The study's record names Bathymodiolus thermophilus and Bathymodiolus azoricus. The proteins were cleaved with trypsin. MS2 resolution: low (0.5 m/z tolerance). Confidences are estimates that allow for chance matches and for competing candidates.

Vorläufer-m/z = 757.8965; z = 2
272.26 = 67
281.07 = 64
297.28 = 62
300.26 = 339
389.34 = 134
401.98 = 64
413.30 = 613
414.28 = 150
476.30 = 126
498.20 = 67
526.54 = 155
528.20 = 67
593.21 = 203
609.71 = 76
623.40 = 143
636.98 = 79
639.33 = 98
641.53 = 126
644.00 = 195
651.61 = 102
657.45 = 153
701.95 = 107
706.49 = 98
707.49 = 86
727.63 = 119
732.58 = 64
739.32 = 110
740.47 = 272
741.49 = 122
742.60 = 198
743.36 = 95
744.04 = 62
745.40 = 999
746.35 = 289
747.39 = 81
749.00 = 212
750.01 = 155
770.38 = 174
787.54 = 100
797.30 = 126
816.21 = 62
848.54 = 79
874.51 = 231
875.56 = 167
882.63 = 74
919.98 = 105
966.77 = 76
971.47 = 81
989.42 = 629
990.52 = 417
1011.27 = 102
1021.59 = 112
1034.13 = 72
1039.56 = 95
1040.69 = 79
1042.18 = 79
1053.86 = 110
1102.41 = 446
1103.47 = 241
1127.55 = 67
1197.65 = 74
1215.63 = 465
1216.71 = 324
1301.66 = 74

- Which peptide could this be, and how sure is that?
  #1 IWLLDEPTASVDR 99%

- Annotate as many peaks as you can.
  [(745.40, "y7"), (989.42, "y9"), (413.30, "b3"), (1215.63, "y11"), (1102.41, "y10"), (990.52, "y9 isotope"), (300.26, "b2"), (1216.71, "y11 isotope"), (746.35, "y7 isotope"), (1103.47, "y10 isotope"), (874.51, "y8"), (749.00, "prec-H2O++"), (770.38, "b6"), (875.56, "y8 isotope"), (414.28, "b3 isotope"), (623.40, "b5-H2O"), (389.34, "y3"), (476.30, "y4"), (641.53, "b5"), (1021.59, "b9-H2O"), (1039.56, "b9"), (971.47, "y9-H2O"), (1040.69, "b9 isotope")]

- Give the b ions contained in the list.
  b2, b3, b5, b6 and b9.

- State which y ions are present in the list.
  y3, y4, y7, y8, y9, y10 and y11.

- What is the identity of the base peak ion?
  m/z 745.40 = y7; the last 7 residues (PTASVDR), charge 1+.

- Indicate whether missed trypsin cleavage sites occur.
  Zero.